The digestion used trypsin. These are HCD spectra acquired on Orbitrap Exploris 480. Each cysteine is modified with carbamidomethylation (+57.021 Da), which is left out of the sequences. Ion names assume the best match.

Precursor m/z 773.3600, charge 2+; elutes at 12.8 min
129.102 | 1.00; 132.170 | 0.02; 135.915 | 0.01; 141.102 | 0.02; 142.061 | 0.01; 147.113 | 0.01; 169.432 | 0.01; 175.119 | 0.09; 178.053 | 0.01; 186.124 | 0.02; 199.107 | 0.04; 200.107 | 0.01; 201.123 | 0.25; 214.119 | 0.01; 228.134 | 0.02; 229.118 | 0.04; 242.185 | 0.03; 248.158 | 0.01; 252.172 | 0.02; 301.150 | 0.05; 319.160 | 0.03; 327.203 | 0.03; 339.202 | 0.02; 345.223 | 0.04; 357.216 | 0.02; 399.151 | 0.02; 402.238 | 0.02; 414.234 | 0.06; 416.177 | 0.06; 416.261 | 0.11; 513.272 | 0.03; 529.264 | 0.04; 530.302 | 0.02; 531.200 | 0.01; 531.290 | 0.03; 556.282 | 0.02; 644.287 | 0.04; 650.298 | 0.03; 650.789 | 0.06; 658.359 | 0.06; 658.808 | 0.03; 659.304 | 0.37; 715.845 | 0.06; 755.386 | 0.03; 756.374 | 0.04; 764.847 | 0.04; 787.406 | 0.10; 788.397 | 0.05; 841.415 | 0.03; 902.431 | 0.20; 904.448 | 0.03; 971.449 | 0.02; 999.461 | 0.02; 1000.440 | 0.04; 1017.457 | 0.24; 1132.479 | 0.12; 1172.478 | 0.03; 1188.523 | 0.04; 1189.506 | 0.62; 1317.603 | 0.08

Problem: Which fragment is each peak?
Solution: y1 at 175.119, y3 at 345.223, y4 at 416.261, y5 at 530.302, y6 at 658.359, y7 at 787.406, y8 at 902.431, y9 at 1017.457, y10 at 1132.479, y11 at 1189.506, y12 at 1317.603, y12^2+ at 659.304, y13^2+ at 715.845, b2 at 229.118, b3 at 357.216, b4 at 414.234, b5 at 529.264, b6 at 644.287, y5-NH3 at 513.272, y9-NH3 at 1000.440, y11-NH3 at 1172.478, y12-H2O^2+ at 650.298, y12-NH3^2+ at 650.789, b3-H2O at 339.202, a2 at 201.123, precursor-NH3^2+ at 764.847, int KG at 186.124, int IK at 242.185, int KGD at 301.150, int KGDN[Deamidated] at 416.177

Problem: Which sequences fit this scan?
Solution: DIKGDN[Deamidated]DEQNAGIR - near certain

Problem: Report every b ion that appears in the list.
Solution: b2, b3, b4, b5 and b6.